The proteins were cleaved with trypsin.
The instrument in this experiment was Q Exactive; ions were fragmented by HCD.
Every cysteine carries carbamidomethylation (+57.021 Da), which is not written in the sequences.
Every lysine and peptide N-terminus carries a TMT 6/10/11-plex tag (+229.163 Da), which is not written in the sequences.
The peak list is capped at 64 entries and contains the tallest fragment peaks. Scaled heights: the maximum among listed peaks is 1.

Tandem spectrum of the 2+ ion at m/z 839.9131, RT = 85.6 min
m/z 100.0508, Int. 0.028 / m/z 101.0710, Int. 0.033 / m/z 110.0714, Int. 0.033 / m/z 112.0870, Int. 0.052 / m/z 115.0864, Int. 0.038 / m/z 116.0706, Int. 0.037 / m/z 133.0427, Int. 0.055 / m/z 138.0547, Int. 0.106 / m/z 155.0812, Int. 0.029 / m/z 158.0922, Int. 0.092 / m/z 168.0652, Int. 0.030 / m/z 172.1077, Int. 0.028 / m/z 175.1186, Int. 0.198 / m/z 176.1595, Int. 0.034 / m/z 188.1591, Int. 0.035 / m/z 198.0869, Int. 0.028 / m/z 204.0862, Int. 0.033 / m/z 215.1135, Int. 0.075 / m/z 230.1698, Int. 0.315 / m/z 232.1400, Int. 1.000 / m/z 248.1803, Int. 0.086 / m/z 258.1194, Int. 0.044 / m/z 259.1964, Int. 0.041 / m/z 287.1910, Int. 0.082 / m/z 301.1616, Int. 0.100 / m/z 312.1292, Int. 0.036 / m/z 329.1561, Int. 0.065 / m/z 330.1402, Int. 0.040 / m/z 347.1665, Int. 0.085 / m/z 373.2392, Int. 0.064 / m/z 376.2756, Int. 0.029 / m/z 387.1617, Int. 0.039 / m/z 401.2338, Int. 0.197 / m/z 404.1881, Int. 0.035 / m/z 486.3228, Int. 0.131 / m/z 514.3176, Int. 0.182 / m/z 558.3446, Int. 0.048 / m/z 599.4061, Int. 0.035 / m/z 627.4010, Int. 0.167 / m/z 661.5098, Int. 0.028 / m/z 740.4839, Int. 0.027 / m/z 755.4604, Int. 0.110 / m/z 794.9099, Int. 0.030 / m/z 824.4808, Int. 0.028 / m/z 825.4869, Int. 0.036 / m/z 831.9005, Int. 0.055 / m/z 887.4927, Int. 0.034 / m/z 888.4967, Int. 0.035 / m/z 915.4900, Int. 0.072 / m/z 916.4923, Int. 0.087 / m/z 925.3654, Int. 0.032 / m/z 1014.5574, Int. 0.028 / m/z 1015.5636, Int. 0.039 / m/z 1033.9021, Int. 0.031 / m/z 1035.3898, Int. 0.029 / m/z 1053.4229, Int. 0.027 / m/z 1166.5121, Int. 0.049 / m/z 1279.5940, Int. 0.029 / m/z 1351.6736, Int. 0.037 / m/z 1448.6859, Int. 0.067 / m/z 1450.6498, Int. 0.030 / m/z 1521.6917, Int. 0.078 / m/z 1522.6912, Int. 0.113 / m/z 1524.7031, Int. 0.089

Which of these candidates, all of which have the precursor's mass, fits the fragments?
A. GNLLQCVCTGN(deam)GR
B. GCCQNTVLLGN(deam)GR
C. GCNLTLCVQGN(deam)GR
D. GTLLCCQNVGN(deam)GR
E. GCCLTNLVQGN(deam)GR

Answer A: GNLLQCVCTGN(deam)GR. b and y ions that find a matching peak: 11 for A, 5 for B, 6 for C, 5 for D and 5 for E.

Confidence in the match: 0.99
Peaks accounted for: 175.12 y1, 232.14 y2, 347.17 y3, 404.19 y4, 287.19 b1, 401.23 b2, 514.32 b3, 627.40 b4, 755.46 b5, 915.49 b6, 1014.56 b7, 158.09 y1-17, 215.11 y2-17, 329.16 y3-18, 330.14 y3-17, 387.16 y4-17, 1035.39 y9-17, 259.20 a1, 373.24 a2, 486.32 a3, 599.41 a4, 887.49 a6, 101.07 imm. Q, 112.09 imm. R-17, 133.04 imm. C(cam), 230.17 cleaved tag, 888.50 a6 isotope